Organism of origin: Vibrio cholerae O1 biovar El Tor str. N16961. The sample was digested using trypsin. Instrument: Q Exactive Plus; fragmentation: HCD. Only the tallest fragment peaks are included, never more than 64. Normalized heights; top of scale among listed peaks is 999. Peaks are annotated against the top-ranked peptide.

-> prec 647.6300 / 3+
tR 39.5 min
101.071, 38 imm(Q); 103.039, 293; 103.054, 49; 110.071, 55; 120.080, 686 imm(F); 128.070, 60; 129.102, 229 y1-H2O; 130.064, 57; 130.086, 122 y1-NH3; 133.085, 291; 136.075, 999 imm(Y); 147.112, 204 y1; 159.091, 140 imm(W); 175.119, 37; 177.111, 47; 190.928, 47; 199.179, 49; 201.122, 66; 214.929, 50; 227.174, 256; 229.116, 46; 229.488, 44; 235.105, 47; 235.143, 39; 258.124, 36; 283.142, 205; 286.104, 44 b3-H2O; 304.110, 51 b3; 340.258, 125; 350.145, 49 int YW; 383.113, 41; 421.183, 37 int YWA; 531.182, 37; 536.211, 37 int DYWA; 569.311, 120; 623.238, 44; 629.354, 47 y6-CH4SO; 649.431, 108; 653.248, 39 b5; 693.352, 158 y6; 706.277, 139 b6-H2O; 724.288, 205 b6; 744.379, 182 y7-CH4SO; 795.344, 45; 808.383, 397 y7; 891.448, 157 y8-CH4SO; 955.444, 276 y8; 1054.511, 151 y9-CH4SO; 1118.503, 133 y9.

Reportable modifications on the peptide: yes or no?
Yes. Reportable: oxidation on M12.

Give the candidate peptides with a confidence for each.
TSDYWAVYFDSM(ox)QAIK - near certain, 99%

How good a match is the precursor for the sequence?
m/z (calc) = 647.6293; error = +1.0 ppm.